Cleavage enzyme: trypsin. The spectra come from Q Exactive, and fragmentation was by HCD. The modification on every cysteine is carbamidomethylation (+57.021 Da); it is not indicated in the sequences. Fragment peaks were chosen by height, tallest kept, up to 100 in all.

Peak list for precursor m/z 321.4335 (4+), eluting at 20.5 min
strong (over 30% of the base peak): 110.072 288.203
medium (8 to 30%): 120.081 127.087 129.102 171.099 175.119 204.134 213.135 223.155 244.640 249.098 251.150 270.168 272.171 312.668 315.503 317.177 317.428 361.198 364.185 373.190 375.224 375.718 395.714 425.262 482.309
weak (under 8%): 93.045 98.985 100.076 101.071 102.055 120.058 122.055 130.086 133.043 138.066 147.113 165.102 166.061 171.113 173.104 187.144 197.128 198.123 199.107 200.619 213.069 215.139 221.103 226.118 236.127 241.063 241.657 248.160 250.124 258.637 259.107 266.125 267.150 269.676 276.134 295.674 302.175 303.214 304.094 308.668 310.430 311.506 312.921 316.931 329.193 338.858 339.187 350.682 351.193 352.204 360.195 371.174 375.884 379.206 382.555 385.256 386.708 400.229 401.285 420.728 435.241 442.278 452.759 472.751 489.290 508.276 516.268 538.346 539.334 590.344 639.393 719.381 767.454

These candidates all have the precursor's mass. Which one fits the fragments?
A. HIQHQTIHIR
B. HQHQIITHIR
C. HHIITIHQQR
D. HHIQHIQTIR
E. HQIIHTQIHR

Choice A (HIQHQTIHIR). How many b and y ions does each candidate match? 16 for A, 8 for B, 4 for C, 7 for D and 8 for E.

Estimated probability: 0.99
Ion assignments: immonium Q (101.071) | immonium H (110.072) | y1 (175.119) | int(TI-28) (187.144) | int(TI-18) (197.128) | y3^2+ (213.135) | int(TI) (215.139) | a2 (223.155) | b4-17^2+ (250.124) | b2 (251.150) | b4^2+ (258.637) | int(QH) (266.125) | y4^2+ (269.676) | y2 (288.203) | y7^3+ (302.175) | prec-18^4+ (316.931) | prec-17^4+ (317.177) | prec-17^4+ iso1 (317.428) | b3-18 (361.198) | b6-18^2+ (364.185) | b6^2+ (373.190) | y6-18^2+ (375.224) | y6-17^2+ (375.718) | b3 (379.206) | y9^3+ (382.555) | b7-18^2+ (420.728) | y3 (425.262) | y7^2+ (452.759) | y8-17^2+ (508.276) | b4 (516.268) | y4 (538.346) | y5 (639.393) | y6 (767.454)